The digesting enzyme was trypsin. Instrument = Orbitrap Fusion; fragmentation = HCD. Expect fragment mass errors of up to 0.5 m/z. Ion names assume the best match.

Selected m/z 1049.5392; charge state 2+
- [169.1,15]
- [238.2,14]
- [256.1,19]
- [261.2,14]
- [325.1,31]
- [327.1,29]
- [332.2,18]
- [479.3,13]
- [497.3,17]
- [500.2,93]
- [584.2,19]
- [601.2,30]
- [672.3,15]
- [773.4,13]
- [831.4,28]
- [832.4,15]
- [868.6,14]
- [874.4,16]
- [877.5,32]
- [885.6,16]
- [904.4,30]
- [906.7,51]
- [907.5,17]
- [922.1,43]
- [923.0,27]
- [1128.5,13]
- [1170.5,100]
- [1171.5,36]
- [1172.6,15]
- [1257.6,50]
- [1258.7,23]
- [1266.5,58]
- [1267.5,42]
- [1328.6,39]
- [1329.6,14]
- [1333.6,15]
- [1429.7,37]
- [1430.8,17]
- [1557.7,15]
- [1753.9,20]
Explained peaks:
  1170.5 y_13
  500.2 y_6
  1257.6 y_14
  1328.6 y_15
  1429.7 y_16
  1171.5 y_13 13C
  877.5 y_19 2+
  601.2 y_7
  327.1 b_4-H2O
  1258.7 y_14 13C
  1753.9 y_19
  256.1 b_3-H2O
  584.2 y_7-NH3
  332.2 y_4
  1430.8 y_16 13C
  874.4 y_10
  672.3 y_8
  1557.7 y_17
  1329.6 y_15 13C
  261.2 y_3
  868.6 y_19-H2O 2+
  773.4 y_9
Matches: {"ATTAPVQTASPAQTTATPAAGGK": "99%"}
Mods: none
Molecular formula: C88H148N26O33
Precursor error: -3.0 ppm
Backbone bonds with an ion: 13 of 22
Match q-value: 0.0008
Observed mass: 2097.064 Da
Order not fixed by the main ion series: A1-A4, P5-V6, P11-Q13, P18-A19, G21-K23